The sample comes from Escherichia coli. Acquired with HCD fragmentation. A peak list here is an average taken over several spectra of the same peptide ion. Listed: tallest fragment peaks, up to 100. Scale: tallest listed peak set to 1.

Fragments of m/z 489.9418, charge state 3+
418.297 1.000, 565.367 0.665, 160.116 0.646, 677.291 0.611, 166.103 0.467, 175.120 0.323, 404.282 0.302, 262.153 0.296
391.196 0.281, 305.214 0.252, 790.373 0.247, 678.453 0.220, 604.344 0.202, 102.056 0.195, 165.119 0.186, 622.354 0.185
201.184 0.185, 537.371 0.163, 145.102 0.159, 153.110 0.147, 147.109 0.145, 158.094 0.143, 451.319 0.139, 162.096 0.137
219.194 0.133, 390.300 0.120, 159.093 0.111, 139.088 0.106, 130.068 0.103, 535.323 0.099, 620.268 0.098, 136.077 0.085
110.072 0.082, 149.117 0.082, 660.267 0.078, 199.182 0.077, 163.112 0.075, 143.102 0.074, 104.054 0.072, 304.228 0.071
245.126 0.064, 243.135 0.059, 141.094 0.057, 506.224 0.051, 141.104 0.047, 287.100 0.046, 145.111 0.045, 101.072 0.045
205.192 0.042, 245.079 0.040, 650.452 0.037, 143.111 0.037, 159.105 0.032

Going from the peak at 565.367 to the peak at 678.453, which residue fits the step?
Gap of 113.086 observed, consistent with residue mass 113.084 for leucine or isoleucine (L/I).

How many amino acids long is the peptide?
The peptide is 10 residues long.

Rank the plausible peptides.
  (itraq8)-LFLLGNDESR (firm)

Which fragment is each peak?
102.056 → immonium E
158.094 → y1-NH3
175.120 → y1
245.079 → int DE
245.126 → y2-NH3
262.153 → y2
287.100 → int GND
305.214 → whole tag
390.300 → a1
391.196 → y3
418.297 → b1
506.224 → y4
537.371 → a2
565.367 → b2
620.268 → y5
660.267 → y6-NH3
677.291 → y6
678.453 → b3
790.373 → y7

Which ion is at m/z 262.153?
mz=262.153; ion=y2; description=the last 2 residues (SR), charge 1+

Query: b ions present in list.
b1, b2 and b3.

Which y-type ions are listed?
y1, y2, y3, y4, y5, y6 and y7.

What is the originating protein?
Fructoselysine 6-phosphate deglycase (frlB, P0AC00), residues 262 to 271.